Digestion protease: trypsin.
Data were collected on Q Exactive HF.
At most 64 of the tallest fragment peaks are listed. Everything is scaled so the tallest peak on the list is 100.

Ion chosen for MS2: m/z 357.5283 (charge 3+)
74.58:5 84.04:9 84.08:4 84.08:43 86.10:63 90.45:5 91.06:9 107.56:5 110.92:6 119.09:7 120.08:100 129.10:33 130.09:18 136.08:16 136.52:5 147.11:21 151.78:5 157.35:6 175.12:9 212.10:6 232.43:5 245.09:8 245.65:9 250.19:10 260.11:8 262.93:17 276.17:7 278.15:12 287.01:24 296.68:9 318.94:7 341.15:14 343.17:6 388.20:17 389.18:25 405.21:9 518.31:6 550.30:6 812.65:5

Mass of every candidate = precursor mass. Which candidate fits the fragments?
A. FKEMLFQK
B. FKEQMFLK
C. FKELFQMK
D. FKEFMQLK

Candidate C, FKELFQMK.

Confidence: very strong
Peak labels: 84.04 immonium E-H2O; 84.08 immonium K-NH3; 86.10 immonium L/I; 120.08 immonium F; 129.10 y1-H2O+; 130.09 y1-NH3+; 147.11 y1+; 260.11 int(QM); 276.17 b2+; 278.15 y2+; 388.20 y3-H2O+; 389.18 y3-NH3+; 405.21 b3+; 518.31 b4+